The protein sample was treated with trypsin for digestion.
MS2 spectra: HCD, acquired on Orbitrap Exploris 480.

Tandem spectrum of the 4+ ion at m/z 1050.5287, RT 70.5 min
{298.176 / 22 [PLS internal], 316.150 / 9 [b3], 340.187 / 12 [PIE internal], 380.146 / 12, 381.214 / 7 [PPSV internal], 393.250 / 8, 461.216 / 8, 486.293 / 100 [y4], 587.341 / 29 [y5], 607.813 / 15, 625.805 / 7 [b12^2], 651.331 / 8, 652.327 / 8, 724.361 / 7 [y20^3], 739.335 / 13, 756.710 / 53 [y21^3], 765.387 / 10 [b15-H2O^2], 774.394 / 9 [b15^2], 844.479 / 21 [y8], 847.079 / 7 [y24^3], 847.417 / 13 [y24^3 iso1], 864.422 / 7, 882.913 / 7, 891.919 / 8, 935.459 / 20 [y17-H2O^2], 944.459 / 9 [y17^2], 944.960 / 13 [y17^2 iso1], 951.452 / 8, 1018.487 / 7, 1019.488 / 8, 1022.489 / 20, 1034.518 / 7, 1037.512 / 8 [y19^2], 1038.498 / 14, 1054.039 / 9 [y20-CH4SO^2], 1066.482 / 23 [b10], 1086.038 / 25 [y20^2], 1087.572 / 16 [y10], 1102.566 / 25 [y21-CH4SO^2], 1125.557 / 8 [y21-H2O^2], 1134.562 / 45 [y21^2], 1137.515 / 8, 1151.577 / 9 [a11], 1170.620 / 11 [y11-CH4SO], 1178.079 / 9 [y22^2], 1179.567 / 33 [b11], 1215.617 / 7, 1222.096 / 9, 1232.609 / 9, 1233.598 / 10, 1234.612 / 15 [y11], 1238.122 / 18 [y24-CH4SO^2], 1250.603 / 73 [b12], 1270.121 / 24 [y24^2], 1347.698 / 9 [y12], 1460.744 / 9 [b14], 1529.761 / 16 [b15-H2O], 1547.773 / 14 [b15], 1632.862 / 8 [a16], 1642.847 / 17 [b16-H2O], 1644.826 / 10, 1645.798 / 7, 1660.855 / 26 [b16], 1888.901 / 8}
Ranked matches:
1. LDSPVSNSEHIAPLSLPSSPPSVGSVC[Carbamidomethyl]HIM[Oxidation]GWGSITPIEK (confidence 90%)
Mods: carbamidomethylation on C27 and oxidation on M30
Theoretical neutral mass: 4198.0715 Da
Cleavages seen: 18 of 39
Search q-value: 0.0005
Order not shown by the fragments: L1-S3, P4-H10, P13-L14, P17-S18, S22-V23, G24-H28, G31-W32, G33-I35, P37-K40